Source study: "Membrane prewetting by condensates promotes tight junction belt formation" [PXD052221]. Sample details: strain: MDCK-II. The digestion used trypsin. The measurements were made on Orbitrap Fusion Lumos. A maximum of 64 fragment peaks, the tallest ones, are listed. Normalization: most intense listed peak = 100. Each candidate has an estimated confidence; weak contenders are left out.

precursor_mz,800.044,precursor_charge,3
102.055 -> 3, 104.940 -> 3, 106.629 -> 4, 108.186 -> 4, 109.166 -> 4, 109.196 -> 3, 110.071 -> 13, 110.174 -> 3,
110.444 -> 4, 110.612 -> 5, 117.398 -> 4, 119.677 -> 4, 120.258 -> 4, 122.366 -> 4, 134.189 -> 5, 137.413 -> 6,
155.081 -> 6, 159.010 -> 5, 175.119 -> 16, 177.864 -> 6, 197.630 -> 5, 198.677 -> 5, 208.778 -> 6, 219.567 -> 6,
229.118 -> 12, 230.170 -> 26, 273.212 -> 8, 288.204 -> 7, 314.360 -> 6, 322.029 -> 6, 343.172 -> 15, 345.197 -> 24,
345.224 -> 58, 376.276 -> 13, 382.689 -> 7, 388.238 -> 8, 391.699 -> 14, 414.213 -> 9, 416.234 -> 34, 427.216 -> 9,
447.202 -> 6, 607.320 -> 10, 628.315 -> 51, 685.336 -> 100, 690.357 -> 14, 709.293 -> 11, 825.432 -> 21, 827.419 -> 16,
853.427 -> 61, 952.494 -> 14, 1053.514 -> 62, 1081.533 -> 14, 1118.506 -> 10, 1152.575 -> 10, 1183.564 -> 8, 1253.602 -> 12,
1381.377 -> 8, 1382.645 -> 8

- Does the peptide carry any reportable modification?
  Yes. Mods: a TMT 6/10/11-plex tag on the N-terminus and oxidation on M15.

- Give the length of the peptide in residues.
  20 residues long.

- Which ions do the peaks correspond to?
  175.119 [y_1] | 288.204 [y_2] | 345.224 [y_3] | 607.320 [y_5] | 345.197 [b_1] | 416.234 [b_2] | 628.315 [b_4] | 685.336 [b_5] | 853.427 [b_7] | 952.494 [b_8] | 1081.533 [b_9] | 1152.575 [b_10] | 690.357 [y_6-CH4SO] | 827.419 [y_7-CH4SO] | 1053.514 [y_9-CH4SO] | 388.238 [a_2] | 825.432 [a_7] | 155.081 [int(GP)] | 229.118 [int(VE)] | 102.055 [imm E] | 110.071 [imm H] | 230.170 [cleaved tag]

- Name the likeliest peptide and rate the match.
  (tmt)-DAPDGPAVEAEPEHM(ox)FDGLR [almost certain]

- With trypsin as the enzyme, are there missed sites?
  No.

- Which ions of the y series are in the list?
  y1, y2, y3 and y5.

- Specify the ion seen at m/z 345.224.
  m/z 345.224 is y_3: the last 3 residues (GLR), charge 1+.